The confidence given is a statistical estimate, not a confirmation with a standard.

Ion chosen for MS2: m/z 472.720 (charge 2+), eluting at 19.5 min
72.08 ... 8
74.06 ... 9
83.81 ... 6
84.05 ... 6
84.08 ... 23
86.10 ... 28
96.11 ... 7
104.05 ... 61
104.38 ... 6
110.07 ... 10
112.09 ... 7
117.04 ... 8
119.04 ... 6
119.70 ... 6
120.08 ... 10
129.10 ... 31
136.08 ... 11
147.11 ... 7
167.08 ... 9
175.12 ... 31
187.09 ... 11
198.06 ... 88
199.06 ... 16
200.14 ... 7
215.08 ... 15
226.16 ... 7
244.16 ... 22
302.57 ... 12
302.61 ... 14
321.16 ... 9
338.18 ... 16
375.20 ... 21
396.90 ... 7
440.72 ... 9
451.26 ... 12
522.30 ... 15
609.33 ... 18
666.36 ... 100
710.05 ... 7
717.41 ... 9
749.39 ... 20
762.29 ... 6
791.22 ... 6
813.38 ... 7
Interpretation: MM[Oxidation]GSALYR
Match probability: 0.70
Lower-ranked matches: M[Oxidation]MGSALYR (0.25)
Protein's organism: Aspergillus brasiliensis
Peak annotations, taking the likeliest candidate: 175.12 y1, 338.18 y2, 451.26 y3, 522.30 y4, 609.33 y5, 666.36 y6, 813.38 y7, 321.16 y2-NH3, 749.39 y7-CH4SO, 215.08 b2-CH4SO, 440.72 precursor-CH4SO²⁺, 86.10 imm. L/I, 104.05 imm. M, 112.09 imm. R-NH3, 136.08 imm. Y

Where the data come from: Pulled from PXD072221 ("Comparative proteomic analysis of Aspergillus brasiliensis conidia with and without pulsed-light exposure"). The sample was taken from Aspergillus brasiliensis CBS 101740. Sample conditions: strain: CBS 101740; material: conidia; treatment: untreated control; dose: 0 J/cm2. Digest: trypsin. For these measurements the instrument was Q Exactive HF.